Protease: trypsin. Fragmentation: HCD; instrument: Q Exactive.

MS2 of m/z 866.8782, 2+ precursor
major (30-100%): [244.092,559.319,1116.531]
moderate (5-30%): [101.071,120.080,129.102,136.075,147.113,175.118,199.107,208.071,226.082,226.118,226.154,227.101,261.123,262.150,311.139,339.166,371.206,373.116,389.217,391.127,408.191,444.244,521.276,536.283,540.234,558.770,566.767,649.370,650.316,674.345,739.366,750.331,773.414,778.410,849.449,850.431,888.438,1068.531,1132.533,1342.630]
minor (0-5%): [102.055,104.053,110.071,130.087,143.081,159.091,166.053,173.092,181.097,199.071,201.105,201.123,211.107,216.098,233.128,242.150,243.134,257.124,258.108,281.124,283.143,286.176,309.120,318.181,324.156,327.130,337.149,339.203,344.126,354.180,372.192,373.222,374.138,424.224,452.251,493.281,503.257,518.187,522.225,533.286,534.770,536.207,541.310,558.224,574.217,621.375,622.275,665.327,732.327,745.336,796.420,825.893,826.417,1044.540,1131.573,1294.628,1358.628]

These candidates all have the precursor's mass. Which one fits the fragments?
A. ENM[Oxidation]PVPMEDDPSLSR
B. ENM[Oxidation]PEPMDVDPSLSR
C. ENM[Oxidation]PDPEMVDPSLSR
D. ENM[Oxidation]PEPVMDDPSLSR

The answer is B.

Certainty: 0.99
Annotation: a1 at 102.055 | imm(M) at 104.053 | y1 at 175.118 | a2 at 216.098 | b2-H2O at 226.082 | b2 at 244.092 | y2 at 262.150 | int(PEP) at 324.156 | b3-CH4SO at 327.130 | int(PMD) at 344.126 | b3-H2O at 373.116 | int(M[Oxidation]PE) at 374.138 | b3 at 391.127 | y5-H2O at 541.310 | int(PMDVD) at 558.224 | y10^2 at 558.770 | y5 at 559.319 | y6 at 674.345 | y13^2 at 745.336 | y7 at 773.414 | y8 at 888.438 | y10 at 1116.531 | y12 at 1342.630